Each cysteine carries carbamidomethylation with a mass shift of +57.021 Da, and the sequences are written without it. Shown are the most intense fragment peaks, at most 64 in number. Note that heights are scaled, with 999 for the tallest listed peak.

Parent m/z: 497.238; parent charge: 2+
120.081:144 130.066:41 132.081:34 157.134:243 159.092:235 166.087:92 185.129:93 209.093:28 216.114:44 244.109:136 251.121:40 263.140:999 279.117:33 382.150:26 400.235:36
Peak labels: 120.081 immonium F, 157.134 a2, 159.092 immonium W, 166.087 y1, 185.129 b2, 216.114 GW-CO internal, 244.109 GW internal, 263.140 y2
Candidate peptides:
#1 ALGWSSEPF - 0.50
#2 none of these - 0.50
Observed mass: 992.461 Da

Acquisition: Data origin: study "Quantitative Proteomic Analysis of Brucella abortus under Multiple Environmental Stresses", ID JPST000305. Sample origin: Brucella abortus. Conditions of this sample: strain: 104-M; material: cells. Protein cleavage by trypsin. Spectra from Q Exactive.